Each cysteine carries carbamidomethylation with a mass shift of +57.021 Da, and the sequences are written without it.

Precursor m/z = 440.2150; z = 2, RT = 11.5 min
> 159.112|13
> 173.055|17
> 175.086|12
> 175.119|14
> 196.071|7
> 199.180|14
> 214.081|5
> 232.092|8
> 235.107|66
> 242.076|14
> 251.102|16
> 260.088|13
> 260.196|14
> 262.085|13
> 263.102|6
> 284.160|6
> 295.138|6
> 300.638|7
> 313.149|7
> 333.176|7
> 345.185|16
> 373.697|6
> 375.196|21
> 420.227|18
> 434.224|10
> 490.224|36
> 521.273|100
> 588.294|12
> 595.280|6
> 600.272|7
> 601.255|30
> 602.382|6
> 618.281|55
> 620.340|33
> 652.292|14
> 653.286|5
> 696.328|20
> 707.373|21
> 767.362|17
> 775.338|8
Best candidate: DGSVTCIK, 0.99
Elemental formula: C35H62N10O14S
Theoretical neutral mass: 878.4168 Da
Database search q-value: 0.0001
Source protein: 3-hydroxy-3-methylglutaryl-coenzyme A reductase 1 (HMG1, P12683)
Residues: 1046-1053
Measured neutral mass: 878.415 Da
Fragment ions: 521.273 is y4; 620.340 is y5; 707.373 is y6; 420.227 is y3; 173.055 is b2; 345.185 is y6-H2O++; 260.196 is y2; 242.076 is b3-H2O; 260.088 is b3; 232.092 is a3; 373.697 is y7-H2O++

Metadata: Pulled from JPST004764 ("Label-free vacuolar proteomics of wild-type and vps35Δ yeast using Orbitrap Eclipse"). The sample was sourced from Saccharomyces cerevisiae. Experimental condition: strain: BY4741; material: isolated vacuoles; genotype: vps35 deletion; time: stationary phase. Peptides were produced with trypsin as the protease. Fragment spectra were generated by HCD and measured on Orbitrap Eclipse.